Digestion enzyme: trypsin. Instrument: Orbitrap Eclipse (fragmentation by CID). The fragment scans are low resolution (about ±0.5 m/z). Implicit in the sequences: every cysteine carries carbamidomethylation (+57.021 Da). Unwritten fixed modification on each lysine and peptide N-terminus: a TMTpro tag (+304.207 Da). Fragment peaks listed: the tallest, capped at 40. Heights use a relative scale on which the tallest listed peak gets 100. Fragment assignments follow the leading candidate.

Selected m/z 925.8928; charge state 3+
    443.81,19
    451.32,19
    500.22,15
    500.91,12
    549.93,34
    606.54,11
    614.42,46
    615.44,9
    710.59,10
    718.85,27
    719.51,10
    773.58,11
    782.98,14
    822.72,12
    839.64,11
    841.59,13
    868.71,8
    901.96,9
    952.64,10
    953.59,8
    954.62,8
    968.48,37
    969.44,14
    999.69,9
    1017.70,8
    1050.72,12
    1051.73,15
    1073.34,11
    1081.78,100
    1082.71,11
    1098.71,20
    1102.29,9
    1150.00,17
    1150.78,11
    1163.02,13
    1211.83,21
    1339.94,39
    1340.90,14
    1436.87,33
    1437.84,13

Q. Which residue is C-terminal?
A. Lysine, K.

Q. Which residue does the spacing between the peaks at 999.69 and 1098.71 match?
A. Observed 99.02, residue mass 99.07, matched to valine (V).

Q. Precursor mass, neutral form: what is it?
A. The neutral mass is 2774.657 Da, from (m/z − 1.00728) × 3.

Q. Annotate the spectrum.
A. 443.81 b5++, 451.32 y1, 549.93 b7++, 614.42 y2, 615.44 y2 13C, 718.85 y9++ or b10++, 773.58 b4, 782.98 y10++, 839.64 y11++, 841.59 y4, 954.62 y5, 968.48 b14++, 999.69 b6, 1081.78 b16++, 1082.71 y6, 1098.71 b7, 1211.83 b8, 1339.94 b9 or y8, 1436.87 y9, 1437.84 y9 13C

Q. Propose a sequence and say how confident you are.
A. {"VLQQLLVLQPEQQLNIYK": "99%"}

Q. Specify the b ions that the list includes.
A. b4, b5, b6, b7, b8, b14 and b16.

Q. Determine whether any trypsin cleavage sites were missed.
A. None.

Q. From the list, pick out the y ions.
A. y1, y2, y4, y5, y6, y9, y10 and y11.

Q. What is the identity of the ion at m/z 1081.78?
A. Peak m/z 1081.78 -> b16++: the first 16 residues (VLQQLLVLQPEQQLNI), charge 2+.